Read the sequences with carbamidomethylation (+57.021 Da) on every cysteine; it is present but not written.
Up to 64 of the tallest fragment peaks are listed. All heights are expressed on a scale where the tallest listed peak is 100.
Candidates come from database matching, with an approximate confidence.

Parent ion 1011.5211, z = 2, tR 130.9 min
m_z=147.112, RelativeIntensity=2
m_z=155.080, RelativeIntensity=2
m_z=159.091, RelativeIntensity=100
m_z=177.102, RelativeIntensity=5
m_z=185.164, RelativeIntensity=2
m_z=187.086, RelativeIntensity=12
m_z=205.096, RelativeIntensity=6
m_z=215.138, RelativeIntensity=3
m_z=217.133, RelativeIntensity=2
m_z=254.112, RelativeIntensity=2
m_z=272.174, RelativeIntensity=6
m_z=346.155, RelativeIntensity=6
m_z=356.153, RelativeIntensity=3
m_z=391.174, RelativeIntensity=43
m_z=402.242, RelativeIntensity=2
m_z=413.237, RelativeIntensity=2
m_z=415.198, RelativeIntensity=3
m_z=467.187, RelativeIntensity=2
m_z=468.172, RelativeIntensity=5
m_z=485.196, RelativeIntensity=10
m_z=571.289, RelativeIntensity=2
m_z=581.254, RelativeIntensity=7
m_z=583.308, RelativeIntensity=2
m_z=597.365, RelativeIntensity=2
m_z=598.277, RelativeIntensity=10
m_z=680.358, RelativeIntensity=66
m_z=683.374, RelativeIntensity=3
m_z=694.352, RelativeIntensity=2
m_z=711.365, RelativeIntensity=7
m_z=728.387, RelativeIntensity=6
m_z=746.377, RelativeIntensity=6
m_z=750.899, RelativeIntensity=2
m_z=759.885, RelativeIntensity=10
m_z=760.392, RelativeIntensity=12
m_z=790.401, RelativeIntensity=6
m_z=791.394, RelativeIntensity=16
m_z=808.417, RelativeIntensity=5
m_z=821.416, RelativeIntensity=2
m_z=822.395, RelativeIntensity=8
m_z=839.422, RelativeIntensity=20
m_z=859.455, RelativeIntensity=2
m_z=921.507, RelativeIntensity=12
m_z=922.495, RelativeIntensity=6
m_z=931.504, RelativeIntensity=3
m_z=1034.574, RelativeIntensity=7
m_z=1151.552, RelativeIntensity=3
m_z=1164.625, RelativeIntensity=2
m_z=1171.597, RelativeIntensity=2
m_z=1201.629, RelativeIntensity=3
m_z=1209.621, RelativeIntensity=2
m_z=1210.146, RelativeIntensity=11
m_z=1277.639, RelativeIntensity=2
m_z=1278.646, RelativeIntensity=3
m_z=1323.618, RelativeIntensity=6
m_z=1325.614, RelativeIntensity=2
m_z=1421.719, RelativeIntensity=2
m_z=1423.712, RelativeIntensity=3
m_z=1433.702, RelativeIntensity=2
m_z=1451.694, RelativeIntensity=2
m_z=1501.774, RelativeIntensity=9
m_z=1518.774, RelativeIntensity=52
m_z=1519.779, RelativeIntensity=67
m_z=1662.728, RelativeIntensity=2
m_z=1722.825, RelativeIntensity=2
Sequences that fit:
* GFWIPGSNELLQPSFTTK (confidence 99%)
Elemental formula: C95H140N22O27
Calculated monoisotopic mass: 2021.0258 Da
Precursor mass error: +0.9 ppm
Matched intensity: 73%
Cleavages seen: 10 of 17
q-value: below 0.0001
Protein match: TMEM38 (MEDL_2518, A0A8S3PTQ0)
Location: 173-190
Species: Mytilus edulis
Neutral mass: 2021.028 Da
Fragment assignments: y_1 (147.112); internal PG (155.080); immonium W (159.091); a_2 (177.102); b_2-H2O (187.086); b_2 (205.096); internal PGSN (356.153); b_3 (391.174); internal PGSNE (485.196); y_5 (583.308); internal PGSNEL (598.277); y_6 (680.358); y_13^2 (711.365); y_14^2 (759.885); y_14^2 13C (760.392); y_7-H2O (790.401); y_7-NH3 (791.394); y_7 (808.417); y_8 (921.507); y_9 (1034.574); y_13 (1421.719); y_14 (1518.774); y_14 13C (1519.779)

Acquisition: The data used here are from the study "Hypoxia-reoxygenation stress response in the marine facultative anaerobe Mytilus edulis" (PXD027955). Species of origin: Mytilus edulis. Experimental condition: material: digestive gland mitochondria; extract: phosphoprotein enrichment; treatment: normoxic control. Proteolysis was carried out with trypsin. Run on Q Exactive.